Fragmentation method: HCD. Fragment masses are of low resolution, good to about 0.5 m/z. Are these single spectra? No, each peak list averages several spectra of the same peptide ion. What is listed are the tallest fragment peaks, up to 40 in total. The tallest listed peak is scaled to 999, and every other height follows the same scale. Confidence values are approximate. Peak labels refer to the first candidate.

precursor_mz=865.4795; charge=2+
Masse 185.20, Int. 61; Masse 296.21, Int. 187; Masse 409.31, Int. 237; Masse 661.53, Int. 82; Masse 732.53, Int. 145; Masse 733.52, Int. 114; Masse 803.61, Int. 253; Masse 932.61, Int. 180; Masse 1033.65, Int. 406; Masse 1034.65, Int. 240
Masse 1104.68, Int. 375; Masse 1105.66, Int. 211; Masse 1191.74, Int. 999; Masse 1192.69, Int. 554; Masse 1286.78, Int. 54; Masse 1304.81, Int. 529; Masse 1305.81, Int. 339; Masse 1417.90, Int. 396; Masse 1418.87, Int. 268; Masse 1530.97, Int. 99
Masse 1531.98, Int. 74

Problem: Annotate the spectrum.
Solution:
* 661.53 = y5
* 732.53 = y6
* 803.61 = y7
* 932.61 = y8
* 1033.65 = y9
* 1104.68 = y10
* 1191.74 = y11
* 1304.81 = y12
* 1417.90 = y13
* 1530.97 = y14
* 1286.78 = y12-H2O
* 296.21 = b3-NH3
* 409.31 = b4-NH3
* 1034.65 = y9 13C
* 1105.66 = y10 13C
* 1192.69 = y11 13C
* 1305.81 = y12 13C
* 1418.87 = y13 13C
* 1531.98 = y14 13C

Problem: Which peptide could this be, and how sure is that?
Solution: {"QAILLSATEAAEMILR": "99%"}

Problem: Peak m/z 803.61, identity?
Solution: The ion at m/z 803.61 is y7, corresponding to the last 7 residues (AAEMILR), charge 1+.

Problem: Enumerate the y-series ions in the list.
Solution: y5, y6, y7, y8, y9, y10, y11, y12, y13 and y14.

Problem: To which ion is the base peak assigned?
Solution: The peak at m/z 1191.74 is assigned to y11, which represents the last 11 residues (SATEAAEMILR), charge 1+.